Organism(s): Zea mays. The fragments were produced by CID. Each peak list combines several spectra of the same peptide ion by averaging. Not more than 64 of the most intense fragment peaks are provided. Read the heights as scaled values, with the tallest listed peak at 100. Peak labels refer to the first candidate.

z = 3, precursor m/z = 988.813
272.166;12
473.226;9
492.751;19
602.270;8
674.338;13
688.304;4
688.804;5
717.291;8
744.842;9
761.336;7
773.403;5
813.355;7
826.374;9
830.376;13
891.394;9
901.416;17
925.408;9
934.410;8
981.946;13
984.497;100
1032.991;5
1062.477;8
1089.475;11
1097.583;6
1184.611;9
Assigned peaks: {"y(2)": 272.166, "y(6)": 674.338, "y(7)": 773.403, "y(9)": 984.497, "y(9)^2+": 492.751, "y(10)": 1097.583, "y(11)": 1184.611, "b(5)": 473.226, "b(6)": 602.270, "b(7)": 717.291, "b(8)": 830.376, "b(9)": 901.416, "b(11)": 1089.475, "b(8)-NH3": 813.355}
What it could be:
  STANVEDLAGMSAAGLYESIPNVSLSDPR, 0.90
Calculated mass: 2963.4182 Da